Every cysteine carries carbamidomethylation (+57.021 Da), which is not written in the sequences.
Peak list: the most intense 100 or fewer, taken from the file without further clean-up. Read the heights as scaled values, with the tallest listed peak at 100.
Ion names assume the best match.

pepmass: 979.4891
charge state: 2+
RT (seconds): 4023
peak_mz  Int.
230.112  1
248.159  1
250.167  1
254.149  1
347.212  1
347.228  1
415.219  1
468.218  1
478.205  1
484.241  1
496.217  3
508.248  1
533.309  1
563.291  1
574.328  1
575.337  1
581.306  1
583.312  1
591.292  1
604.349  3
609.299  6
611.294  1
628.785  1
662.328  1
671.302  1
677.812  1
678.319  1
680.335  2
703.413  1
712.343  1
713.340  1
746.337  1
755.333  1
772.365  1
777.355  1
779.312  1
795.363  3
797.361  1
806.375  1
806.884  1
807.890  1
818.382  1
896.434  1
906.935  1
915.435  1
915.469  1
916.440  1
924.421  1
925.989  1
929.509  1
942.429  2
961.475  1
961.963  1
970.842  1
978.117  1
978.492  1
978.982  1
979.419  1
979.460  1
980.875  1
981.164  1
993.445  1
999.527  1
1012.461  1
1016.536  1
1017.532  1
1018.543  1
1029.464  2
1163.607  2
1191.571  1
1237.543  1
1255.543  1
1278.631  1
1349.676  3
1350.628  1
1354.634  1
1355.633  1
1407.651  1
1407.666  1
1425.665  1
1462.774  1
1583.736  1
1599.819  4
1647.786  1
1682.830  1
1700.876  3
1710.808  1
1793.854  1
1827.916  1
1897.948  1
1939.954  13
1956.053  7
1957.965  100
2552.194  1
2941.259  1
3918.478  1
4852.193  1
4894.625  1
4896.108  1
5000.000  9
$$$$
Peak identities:
230.112	a2
248.159	y2
347.228	y3
468.218	a4
478.205	b4-H2O
496.217	b4
533.309	y4
581.306	a5
591.292	b5-H2O
604.349	y5
609.299	b5
662.328	b6-H2O
677.812	b12 2+
678.319	b12 2+ M+1
680.335	b6
703.413	y6
777.355	b7-H2O
795.363	b7
806.375	b14 2+
806.884	b14 2+ M+1
924.421	b8-H2O
929.509	y8
942.429	b8
1016.536	y9
1029.464	b9
1163.607	y10
1237.543	b11-H2O
1278.631	y11
1349.676	y12
1354.634	b12
1355.633	b12 M+1
1407.651	b13-H2O
1425.665	b13
1599.819	y14
1700.876	y15
1710.808	b15
1793.854	b16-H2O
1957.965	parent
Top candidate: EQTHIADFSPEVAWVTK - 99%
Elemental formula: C89H132N22O28
Calculated monoisotopic mass: 1956.9581 Da
Precursor error: +2.8 ppm
Cleavages seen: 13 of 16
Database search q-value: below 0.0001
Precursor neutral mass: 1956.964 Da

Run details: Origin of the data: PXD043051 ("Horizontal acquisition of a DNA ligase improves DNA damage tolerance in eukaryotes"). This one is from Adineta vaga. Recorded for this sample: material: whole animal soluble protein extract. Proteolysis: trypsin. What were the spectra measured on? timsTOF Pro.